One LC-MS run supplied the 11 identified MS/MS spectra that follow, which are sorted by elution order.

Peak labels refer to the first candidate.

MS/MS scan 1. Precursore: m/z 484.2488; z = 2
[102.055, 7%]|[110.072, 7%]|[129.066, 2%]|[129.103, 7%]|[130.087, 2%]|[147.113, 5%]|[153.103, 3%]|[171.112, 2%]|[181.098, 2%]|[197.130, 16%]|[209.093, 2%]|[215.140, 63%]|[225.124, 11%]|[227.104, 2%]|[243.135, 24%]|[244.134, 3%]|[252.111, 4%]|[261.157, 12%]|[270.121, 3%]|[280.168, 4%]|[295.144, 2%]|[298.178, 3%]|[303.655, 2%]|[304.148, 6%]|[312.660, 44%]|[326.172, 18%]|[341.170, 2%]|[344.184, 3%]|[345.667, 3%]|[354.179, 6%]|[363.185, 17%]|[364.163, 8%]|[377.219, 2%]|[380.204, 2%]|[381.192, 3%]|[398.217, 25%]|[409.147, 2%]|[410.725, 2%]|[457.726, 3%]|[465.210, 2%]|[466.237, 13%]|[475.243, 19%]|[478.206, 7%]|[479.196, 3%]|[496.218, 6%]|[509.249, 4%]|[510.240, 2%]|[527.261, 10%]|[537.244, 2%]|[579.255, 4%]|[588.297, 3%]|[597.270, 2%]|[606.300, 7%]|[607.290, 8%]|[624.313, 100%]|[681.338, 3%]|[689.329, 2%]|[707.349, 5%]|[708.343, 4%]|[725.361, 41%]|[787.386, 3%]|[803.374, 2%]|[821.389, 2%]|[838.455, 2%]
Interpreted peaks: 624.313 (y5); 215.140 (a2); 312.660 (y5++); 725.361 (y6); 398.217 (y3); 243.135 (b2); 475.243 (precursor-H2O++); 326.172 (b3-H2O); 363.185 (y6++); 261.157 (y2); 225.124 (b2-H2O); 527.261 (y4); 607.290 (y5-NH3); 364.163 (internal-PEH); 110.072 (imm H); 129.103 (y1-H2O); 102.055 (a1); 478.206 (internal-PEHN); 606.300 (y5-H2O); 304.148 (y5-NH3++); 354.179 (y6-H2O++); 147.113 (y1); 708.343 (y6-NH3); 252.111 (internal-HN); 509.249 (y4-H2O); 381.192 (y3-NH3); 244.134 (y2-NH3); 344.184 (b3); 130.087 (y1-NH3); 465.210 (internal-TPEH); 689.329 (b6-H2O); 227.104 (internal-PE); 303.655 (y5-H2O++); 803.374 (b7-H2O); 838.455 (y7); 821.389 (b7); 510.240 (y4-NH3); 209.093 (internal-PE-H2O); 380.204 (y3-H2O); 410.725 (y7-H2O++)
Hits: {"ELTPEHNK": "confident, 99%"}
PTMs: none
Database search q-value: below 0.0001

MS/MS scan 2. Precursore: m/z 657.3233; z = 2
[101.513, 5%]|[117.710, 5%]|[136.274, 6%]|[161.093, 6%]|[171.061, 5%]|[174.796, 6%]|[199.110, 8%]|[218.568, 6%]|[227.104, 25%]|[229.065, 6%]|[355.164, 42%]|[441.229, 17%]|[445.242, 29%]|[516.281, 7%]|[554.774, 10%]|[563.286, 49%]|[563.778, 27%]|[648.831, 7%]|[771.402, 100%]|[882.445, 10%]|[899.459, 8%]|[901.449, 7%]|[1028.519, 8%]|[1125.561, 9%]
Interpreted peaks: 771.402 (y9); 563.286 (y12++); 355.164 (internal-PEQ); 445.242 (y5); 227.104 (internal-PE); 441.229 (y10-H2O++); 554.774 (y12-NH3++); 882.445 (y10-NH3); 1125.561 (y12); 899.459 (y10); 1028.519 (y11); 199.110 (internal-PE-CO); 516.281 (y6); 161.093 (a2)
Hits: {"TSPEQPASAPGGSK": "fairly confident, 90%"}
PTMs: none
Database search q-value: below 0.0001

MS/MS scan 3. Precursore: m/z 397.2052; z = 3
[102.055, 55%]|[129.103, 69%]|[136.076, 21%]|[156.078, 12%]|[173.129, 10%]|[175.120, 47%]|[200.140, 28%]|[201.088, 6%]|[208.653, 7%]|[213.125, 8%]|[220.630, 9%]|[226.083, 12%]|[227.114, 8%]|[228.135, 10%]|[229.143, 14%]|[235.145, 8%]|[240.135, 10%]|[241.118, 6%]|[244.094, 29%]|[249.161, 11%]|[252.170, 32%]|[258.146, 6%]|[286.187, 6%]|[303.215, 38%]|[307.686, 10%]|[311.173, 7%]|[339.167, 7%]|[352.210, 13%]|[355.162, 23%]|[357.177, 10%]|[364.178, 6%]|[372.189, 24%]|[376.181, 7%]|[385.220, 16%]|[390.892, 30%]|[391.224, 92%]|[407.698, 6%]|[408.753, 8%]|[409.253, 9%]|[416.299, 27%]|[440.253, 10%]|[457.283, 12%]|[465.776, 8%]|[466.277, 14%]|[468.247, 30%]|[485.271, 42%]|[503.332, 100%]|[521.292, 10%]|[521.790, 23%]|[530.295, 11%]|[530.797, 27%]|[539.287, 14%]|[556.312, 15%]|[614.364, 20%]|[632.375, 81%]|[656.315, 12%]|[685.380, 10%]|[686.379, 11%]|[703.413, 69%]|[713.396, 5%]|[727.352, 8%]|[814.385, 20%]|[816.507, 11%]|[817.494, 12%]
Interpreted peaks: 102.055 (imm E); 175.120 (y1); 136.076 (imm Y); 814.385 (y8); 656.315 (y6); 249.161 (a2); 727.352 (y7); 407.698 (y8++); 364.178 (y7++)
Hits: {"LYVSAGASHER": "fairly confident, 90%"}
PTMs: none
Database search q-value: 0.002
Looks chimeric with: KENIAESLKR (3+), giving 258.146 (b2); 303.215 (y2); 372.189 (b3); 416.299 (y3); 485.271 (b4); 503.332 (y4); 556.312 (b5); 632.375 (y5); 703.413 (y6)

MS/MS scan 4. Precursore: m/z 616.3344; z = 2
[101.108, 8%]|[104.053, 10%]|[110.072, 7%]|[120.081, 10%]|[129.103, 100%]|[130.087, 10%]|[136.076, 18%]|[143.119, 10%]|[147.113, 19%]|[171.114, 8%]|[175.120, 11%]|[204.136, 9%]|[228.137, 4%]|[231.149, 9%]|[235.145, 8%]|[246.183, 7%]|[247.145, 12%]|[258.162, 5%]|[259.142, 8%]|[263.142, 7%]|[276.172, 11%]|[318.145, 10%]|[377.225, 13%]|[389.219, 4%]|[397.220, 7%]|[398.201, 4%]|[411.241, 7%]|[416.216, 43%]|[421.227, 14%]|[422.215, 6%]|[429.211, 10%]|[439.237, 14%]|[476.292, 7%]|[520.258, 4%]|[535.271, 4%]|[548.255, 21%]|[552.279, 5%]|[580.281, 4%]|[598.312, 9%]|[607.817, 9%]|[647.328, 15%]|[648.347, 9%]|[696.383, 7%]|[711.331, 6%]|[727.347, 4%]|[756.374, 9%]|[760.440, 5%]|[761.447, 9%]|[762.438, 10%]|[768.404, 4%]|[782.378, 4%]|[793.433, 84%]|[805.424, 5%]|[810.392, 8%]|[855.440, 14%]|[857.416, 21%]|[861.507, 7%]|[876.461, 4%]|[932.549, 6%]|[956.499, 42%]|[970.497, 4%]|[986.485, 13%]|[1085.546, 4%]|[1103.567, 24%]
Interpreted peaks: 129.103 (y1-H2O); 793.433 (y7); 956.499 (y8); 1103.567 (y9); 548.255 (internal-PGYVM); 147.113 (y1); 136.076 (imm Y); 647.328 (internal-PGYVMV); 855.440 (b7); 421.227 (b3-H2O); 439.237 (b3); 986.485 (b8); 377.225 (y3); 276.172 (b2); 318.145 (internal-YPG); 104.053 (imm M); 130.087 (y1-NH3); 120.081 (imm F); 756.374 (b6); 607.817 (precursor-NH3++); 235.145 (internal-YV-CO); 101.108 (a1); 259.142 (b2-NH3); 696.383 (y6); 246.183 (y2); 263.142 (internal-YV); 397.220 (y7++); 476.292 (y4); 411.241 (a3); 422.215 (b3-NH3); 258.162 (b2-H2O); 552.279 (y9++); 1085.546 (b9)
Hits: {"KFYPGYVMVK": "confident, 99%"}
PTMs: none
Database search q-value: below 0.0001

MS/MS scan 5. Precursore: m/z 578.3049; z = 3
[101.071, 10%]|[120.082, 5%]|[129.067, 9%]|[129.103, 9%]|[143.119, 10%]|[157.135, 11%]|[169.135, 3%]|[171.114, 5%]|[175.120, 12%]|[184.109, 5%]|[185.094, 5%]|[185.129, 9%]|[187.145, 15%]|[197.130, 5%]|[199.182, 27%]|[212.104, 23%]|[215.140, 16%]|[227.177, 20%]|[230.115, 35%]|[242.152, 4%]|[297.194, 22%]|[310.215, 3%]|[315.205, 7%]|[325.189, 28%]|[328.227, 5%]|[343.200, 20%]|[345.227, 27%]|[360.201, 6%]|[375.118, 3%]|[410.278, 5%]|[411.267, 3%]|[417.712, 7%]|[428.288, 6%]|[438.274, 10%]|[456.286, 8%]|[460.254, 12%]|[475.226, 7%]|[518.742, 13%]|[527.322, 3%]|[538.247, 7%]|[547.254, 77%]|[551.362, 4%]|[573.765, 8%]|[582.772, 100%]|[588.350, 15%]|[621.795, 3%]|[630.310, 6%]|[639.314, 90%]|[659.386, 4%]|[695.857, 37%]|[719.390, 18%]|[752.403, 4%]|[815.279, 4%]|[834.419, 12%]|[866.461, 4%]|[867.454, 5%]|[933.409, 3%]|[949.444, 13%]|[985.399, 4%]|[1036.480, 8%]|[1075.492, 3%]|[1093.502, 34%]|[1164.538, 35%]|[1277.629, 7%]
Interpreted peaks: 582.772 (y11++); 639.314 (y12++); 547.254 (y10++); 695.857 (y13++); 1164.538 (y11); 230.115 (b3); 1093.502 (y10); 325.189 (b4-H2O); 345.227 (y3); 199.182 (internal-LI-CO); 212.104 (b3-H2O); 227.177 (internal-LI); 343.200 (b4); 719.390 (y6); 215.140 (internal-TL); 588.350 (y5); 187.145 (internal-TL-CO); 518.742 (y9++); 949.444 (y8); 834.419 (y7); 175.120 (y1); 460.254 (y4); 157.135 (internal-LA-CO); 101.071 (a2); 143.119 (internal-GI-CO); 438.274 (b5-H2O); 185.129 (internal-LA); 129.067 (b2); 456.286 (b5); 1036.480 (y9); 573.765 (y11-H2O++); 475.226 (y8++); 315.205 (a4); 1277.629 (y12); 417.712 (y7++); 538.247 (y10-H2O++); 428.288 (a5); 630.310 (y12-H2O++); 360.201 (y6++); 328.227 (internal-TLI); 197.130 (internal-TL-H2O); 171.114 (internal-GI); 752.403 (y14++); 242.152 (internal-LAG); 551.362 (b6-H2O); 310.215 (internal-TLI-H2O); 1075.492 (y10-H2O); 375.118 (internal-GSDD)
Hits: {"GATLILAGSDDMKDGIR": "confident, 99%"}
PTMs: none
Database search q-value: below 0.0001

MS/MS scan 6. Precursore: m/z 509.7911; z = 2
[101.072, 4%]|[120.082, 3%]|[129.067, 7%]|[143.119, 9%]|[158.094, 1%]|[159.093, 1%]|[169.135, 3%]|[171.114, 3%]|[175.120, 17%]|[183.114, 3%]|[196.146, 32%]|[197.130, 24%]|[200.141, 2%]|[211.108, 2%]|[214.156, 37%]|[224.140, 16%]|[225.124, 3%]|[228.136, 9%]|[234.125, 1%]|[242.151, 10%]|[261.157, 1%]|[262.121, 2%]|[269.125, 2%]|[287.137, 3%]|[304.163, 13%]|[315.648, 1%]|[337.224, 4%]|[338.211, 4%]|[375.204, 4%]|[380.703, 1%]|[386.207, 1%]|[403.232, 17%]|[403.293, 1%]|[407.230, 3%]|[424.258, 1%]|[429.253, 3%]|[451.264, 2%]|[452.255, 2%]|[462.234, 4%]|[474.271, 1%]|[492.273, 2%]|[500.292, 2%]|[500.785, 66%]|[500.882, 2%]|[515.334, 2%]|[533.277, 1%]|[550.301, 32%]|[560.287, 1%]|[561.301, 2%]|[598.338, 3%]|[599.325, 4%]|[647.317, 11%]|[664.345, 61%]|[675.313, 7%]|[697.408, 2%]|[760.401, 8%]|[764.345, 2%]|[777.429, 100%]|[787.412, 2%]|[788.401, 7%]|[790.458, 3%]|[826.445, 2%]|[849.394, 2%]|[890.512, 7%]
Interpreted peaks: 777.429 (y6); 500.785 (precursor-H2O++); 664.345 (y5); 214.156 (a2); 550.301 (y4); 175.120 (y1); 403.232 (y3); 224.140 (b2-H2O); 304.163 (y2); 647.317 (y5-NH3); 242.151 (b2); 228.136 (internal-LN); 760.401 (y6-NH3); 890.512 (y7); 337.224 (b3-H2O); 101.072 (a1); 375.204 (internal-LNF); 599.325 (b5-NH3); 338.211 (b3-NH3); 120.082 (imm F); 287.137 (y2-NH3); 225.124 (b2-NH3); 598.338 (b5-H2O); 452.255 (b4-NH3); 200.141 (internal-LN-CO); 826.445 (b7-H2O); 451.264 (b4-H2O); 262.121 (internal-NF); 697.408 (b6-H2O); 234.125 (internal-NF-CO); 474.271 (internal-LNFV); 386.207 (y3-NH3); 533.277 (y4-NH3); 158.094 (y1-NH3); 380.703 (y6-NH3++)
Hits: {"QILNFVER": "confident, 99%"}
PTMs: none
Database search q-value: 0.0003

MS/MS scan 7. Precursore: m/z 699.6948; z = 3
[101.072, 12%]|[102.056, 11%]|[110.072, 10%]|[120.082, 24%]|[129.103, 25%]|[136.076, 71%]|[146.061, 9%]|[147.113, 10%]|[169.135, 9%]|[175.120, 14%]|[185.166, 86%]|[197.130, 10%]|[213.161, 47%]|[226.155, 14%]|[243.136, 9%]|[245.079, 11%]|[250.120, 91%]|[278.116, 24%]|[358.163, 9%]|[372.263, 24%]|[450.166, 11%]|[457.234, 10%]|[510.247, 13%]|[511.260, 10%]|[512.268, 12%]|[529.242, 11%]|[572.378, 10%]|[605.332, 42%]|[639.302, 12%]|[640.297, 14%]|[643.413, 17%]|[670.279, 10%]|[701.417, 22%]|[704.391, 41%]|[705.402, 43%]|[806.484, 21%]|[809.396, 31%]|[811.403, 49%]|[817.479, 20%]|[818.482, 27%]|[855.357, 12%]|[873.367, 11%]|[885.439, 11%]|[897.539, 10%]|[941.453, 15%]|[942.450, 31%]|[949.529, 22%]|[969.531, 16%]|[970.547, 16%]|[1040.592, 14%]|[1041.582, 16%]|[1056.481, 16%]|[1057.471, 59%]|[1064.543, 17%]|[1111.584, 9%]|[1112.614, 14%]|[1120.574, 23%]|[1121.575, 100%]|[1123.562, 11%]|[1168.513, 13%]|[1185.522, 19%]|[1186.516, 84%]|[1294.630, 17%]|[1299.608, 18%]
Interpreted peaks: 136.076 (imm Y); 1057.471 (b10); 129.103 (y1-H2O); 372.263 (y3); 806.484 (y7); 643.413 (y6); 969.531 (y8); 1040.592 (y9); 855.357 (b8-H2O); 101.072 (a1); 873.367 (b8); 102.056 (imm E); 670.279 (b6-NH3); 147.113 (y1); 572.378 (y5)
Hits: {"QSDENIADLAAYYASLPKK": "fairly confident, 90%"}
PTMs: none
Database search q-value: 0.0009

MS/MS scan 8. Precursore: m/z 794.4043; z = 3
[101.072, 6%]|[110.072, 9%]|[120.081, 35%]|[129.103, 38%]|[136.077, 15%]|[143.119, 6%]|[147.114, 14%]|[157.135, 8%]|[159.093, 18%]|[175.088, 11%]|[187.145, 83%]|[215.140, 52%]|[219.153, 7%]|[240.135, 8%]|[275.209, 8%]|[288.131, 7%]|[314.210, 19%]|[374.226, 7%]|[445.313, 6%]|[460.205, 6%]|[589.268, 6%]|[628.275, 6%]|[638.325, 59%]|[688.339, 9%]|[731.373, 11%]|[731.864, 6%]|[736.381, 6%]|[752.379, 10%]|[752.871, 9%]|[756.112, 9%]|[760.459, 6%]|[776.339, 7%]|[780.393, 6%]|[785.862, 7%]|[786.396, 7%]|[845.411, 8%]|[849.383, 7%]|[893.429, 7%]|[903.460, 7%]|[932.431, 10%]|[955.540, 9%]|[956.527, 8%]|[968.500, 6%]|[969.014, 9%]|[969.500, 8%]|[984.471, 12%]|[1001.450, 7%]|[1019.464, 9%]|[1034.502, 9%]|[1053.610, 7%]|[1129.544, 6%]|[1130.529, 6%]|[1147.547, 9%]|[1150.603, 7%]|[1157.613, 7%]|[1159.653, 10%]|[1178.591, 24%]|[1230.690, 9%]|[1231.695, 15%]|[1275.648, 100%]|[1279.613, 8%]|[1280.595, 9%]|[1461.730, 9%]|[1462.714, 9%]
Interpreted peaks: 1275.648 (y11); 187.145 (a2); 638.325 (y11++); 215.140 (b2); 129.103 (y1-H2O); 120.081 (imm F); 1178.591 (y10); 314.210 (b3); 159.093 (imm W); 147.114 (y1); 731.373 (y12++); 1461.730 (y12); 1034.502 (y18++); 275.209 (y2)
Hits: {"TIVFATDATWPPMEFVNADKK": "fairly confident, 90%"}
PTMs: none
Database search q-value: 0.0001

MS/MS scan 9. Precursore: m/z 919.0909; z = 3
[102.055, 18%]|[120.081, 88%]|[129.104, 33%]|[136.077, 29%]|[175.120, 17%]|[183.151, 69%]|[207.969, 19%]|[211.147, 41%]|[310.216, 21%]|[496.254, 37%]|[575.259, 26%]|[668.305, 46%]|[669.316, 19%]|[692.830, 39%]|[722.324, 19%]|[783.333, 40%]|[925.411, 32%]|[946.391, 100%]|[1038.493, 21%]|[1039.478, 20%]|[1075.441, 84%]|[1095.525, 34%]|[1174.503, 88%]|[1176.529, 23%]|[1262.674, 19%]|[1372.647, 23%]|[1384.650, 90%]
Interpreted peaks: 946.391 (y8); 1384.650 (y12); 1174.503 (y10); 120.081 (imm F); 1075.441 (y9); 183.151 (internal-PI-CO); 668.305 (y6); 211.147 (internal-PI); 783.333 (y7); 692.830 (y12++); 496.254 (y4); 1095.525 (b11); 925.411 (b9); 136.077 (imm Y); 575.259 (b6-NH3); 310.216 (internal-PIV); 1038.493 (b10); 722.324 (b7-NH3); 102.055 (imm E); 175.120 (y1)
Hits: {"QTGYAAFGELGFEPIVEYDGDSYAR": "fairly confident, 90%"}
PTMs: none
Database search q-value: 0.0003

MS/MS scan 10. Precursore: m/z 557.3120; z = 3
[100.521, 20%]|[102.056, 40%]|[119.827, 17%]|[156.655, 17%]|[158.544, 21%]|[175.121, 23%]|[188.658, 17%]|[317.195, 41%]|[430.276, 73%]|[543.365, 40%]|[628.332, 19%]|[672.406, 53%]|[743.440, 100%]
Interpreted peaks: 743.440 (y7); 430.276 (y4); 672.406 (y6); 317.195 (y3); 543.365 (y5); 102.056 (imm E); 175.121 (y1); 628.332 (b6)
Hits: {"LDLSQAEAVAELIAAR": "fairly confident, 90%"}
PTMs: none
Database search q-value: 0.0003

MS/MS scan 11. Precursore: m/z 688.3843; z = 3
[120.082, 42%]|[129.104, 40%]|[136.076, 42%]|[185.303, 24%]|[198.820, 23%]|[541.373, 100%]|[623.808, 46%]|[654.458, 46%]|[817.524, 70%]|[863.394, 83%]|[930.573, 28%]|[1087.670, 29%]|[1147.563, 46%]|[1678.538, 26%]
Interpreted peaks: 541.373 (y5); 863.394 (b7); 817.524 (y7); 654.458 (y6); 623.808 (b11++); 120.082 (imm F); 136.076 (imm Y); 129.104 (y1-H2O)
Hits: {"DRDVFTELGNVYLPALLK": "fairly confident, 90%"}
PTMs: none
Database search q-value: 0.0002

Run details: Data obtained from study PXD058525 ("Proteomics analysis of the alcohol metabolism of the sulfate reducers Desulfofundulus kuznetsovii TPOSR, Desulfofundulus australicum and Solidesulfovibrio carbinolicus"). Recorded for this sample: material: cells; genotype: wild type; treatment: electron donor: methanol; dose: 20 mM; medium: sulfate basal medium with cobalt and vitamin B12; time: mid-exponential phase. Digest: trypsin. Fragmentation was carried out by HCD, with Orbitrap Exploris 480 as the instrument.